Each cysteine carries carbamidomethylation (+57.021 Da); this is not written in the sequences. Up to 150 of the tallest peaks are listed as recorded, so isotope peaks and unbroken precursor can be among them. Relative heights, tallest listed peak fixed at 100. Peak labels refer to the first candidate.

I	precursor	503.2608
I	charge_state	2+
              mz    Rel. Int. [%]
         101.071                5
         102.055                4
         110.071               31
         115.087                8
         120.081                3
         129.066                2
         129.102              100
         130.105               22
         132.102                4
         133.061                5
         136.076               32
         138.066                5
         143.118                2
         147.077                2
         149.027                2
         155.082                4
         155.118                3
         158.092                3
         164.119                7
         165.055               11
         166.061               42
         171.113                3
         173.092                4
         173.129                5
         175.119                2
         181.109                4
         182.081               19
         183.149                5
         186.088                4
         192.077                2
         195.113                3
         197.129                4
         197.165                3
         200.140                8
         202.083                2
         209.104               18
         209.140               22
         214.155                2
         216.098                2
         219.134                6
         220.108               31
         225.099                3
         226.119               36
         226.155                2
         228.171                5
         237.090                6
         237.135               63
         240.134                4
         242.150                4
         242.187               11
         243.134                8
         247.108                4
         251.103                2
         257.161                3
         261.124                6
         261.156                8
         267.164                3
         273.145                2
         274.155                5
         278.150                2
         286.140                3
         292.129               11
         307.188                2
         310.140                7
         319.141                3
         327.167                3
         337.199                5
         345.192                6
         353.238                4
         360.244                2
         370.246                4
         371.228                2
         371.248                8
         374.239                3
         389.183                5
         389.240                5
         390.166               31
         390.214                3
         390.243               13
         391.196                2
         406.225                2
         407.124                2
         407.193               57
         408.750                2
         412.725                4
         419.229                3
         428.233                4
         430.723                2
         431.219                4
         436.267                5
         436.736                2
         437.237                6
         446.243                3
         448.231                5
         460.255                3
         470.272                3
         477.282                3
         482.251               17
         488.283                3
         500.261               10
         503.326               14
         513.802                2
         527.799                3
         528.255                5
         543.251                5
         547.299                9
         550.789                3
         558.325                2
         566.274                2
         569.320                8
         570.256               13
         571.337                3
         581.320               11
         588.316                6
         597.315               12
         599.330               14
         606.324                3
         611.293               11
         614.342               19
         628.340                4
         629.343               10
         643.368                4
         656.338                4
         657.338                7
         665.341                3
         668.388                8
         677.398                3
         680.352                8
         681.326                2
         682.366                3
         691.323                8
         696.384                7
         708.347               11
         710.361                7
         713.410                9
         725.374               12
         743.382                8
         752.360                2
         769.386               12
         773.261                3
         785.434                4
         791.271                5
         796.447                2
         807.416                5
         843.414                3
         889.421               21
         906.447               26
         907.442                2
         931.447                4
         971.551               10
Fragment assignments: 101.07: immonium Q; 110.07: immonium H; 136.08: immonium Y; 182.08: y1; 209.14: a2; 237.14: b2; 292.13: y2-H2O; 310.14: y2; 337.20: int(HAK); 389.18: y3-H2O; 390.17: y3-NH3; 407.19: y3; 412.73: b7++; 436.27: b4; 460.26: int(AKYP); 500.26: int(HAKY); 570.26: y4; 571.34: a5; 581.32: b5-H2O; 599.33: b5; 668.39: a6; 681.33: y5-NH3; 696.38: b6; 752.36: y6-NH3; 769.39: y6; 807.42: b7-NH3; 889.42: y7-NH3; 906.45: y7; 907.44: y7 M+1
Top hit: VHAKYPQY
Confidence in the match: 0.99
PTMs: none; Molecular formula: C48H68N12O12; Calculated mass: 1004.5080 Da; Mass error: -0.9 ppm; Cleavages seen: 6 of 7; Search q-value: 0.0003; Protein: Adenosylhomocysteinase (ahcy-1, P27604); Protein positions: 141-148; Species: Caenorhabditis elegans; Measured neutral mass: 1004.507 Da; Residues the ladder does not order: A3-K4

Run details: Biological source: Caenorhabditis elegans. Experimental condition: strain: syp-4::ha(ie29); gfp::cosa-1(meIs8); genotype: HA-tagged SYP-4, GFP-tagged COSA-1; material: meiotic nuclei from germline; time: young adult (48 hours after L1); medium: peptone-enriched nematode growth medium with E. coli OP50; treatment: bait: anti-HA antibody (SYP-4::HA); extract: anti-HA immunoprecipitation, in-gel digestion. Peptides were produced with chymotrypsin as the protease.